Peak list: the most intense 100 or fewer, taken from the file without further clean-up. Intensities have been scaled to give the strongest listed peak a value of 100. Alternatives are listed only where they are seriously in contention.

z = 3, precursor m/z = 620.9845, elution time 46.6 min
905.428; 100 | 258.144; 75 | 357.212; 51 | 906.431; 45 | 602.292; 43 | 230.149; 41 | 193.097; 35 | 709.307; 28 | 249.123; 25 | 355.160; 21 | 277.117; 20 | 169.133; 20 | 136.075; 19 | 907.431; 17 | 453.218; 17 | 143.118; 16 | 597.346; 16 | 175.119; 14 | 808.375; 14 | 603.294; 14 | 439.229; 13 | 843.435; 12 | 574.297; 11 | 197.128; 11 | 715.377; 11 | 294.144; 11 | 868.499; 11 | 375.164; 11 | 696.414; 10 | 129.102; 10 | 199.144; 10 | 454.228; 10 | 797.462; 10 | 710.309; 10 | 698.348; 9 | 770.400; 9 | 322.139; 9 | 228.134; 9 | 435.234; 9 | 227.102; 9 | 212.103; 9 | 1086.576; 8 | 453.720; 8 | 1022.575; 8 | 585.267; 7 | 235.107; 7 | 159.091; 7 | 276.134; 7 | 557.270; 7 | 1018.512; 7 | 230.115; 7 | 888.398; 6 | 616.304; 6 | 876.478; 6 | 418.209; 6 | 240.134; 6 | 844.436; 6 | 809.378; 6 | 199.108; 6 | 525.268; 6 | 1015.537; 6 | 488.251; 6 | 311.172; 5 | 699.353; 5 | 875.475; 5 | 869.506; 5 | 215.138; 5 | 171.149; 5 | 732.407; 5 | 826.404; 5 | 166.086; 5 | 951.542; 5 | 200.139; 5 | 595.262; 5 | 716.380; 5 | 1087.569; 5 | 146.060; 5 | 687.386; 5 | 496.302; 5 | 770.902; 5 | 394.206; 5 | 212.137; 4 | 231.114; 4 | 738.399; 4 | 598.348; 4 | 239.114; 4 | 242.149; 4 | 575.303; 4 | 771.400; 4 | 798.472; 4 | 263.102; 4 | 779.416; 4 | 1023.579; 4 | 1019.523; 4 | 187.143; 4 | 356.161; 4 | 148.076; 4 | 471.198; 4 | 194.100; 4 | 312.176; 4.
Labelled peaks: y1 (175.119), y3 (435.234), y4 (595.262), y5 (709.307), y5 2+ (355.160), y6 (808.375), y7 (905.428), y7 2+ (453.218), y8 (1018.512), b2 (228.134), b4 (439.229), b5 (602.292), b6 (715.377), b7 (843.435), y3-NH3 (418.209), y7-NH3 (888.398), b5-NH3 (585.267), b6-NH3 (698.348), b7-NH3 (826.404), a1 (143.118), a2 (200.139), a5 (574.297), PVN internal (311.172), PNY internal (375.164), PVNC(+57.02) internal (471.198), PNYL internal (488.251), PNYLQ internal (616.304), immonium Y (136.075), y7 2+ M+1 (453.720), a5 M+1 (575.303), b5 M+1 (603.294), b6-NH3 M+1 (699.353), y5 M+1 (710.309), b6 M+1 (716.380), y6 M+1 (809.378), b7 M+1 (844.436), y7 M+1 (906.431), y7 M+2 (907.431), y8 M+1 (1019.523)
Hits: {"(+57.02)-LGPNYLQIPVNC(+57.02)PYR": "fair, 70%", "other": "speculative, 30%"}

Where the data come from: Runs compare knockout and wild-type samples across two acquisition batches. The later batch pairs liver and lung samples from individual knockout and wild-type animals; the earlier batch splits samples into H and L groups. Recorded for this sample: material: liver. The proteins underwent trypsin digestion. Fragmentation was carried out by HCD.